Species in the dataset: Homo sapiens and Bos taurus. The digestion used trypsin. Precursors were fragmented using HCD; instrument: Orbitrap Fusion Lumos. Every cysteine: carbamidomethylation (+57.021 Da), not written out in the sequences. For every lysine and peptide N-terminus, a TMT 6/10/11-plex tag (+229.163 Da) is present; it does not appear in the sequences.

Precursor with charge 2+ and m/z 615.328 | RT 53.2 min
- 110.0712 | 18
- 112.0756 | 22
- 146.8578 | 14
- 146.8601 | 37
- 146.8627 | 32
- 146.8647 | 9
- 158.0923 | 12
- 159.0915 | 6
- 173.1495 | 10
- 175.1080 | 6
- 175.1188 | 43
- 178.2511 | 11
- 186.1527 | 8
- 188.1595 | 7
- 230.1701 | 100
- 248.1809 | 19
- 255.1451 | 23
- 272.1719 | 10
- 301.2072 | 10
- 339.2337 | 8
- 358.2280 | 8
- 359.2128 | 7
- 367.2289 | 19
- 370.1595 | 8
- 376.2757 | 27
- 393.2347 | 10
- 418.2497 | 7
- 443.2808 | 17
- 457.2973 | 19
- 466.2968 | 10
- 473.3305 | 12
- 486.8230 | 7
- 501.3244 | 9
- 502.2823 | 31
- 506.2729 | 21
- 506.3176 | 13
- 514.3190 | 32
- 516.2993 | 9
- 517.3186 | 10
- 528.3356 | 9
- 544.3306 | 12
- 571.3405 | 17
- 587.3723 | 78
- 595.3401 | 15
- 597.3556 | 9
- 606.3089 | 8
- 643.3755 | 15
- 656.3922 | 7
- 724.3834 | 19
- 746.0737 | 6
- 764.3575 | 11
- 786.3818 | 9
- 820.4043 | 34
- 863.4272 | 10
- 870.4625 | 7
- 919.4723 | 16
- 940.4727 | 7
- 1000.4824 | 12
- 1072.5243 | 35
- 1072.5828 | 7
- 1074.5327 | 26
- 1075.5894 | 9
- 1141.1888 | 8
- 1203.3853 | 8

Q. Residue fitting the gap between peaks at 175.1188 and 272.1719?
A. Measured gap 97.0531 versus residue mass 97.0528: a match to proline (P).

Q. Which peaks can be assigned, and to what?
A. 175.1188 y1 | 272.1719 y2 | 506.2729 y4 | 764.3575 y6 | 863.4272 y7 | 367.2289 b1 | 466.2968 b2 | 595.3401 b3 | 724.3834 b4 | 158.0923 y1-17 | 255.1451 y2-17 | 940.4727 b6-18 | 339.2337 a1 | 110.0712 imm(H) | 230.1701 cleaved tag

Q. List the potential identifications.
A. HVEEFSPR
Match confidence: firm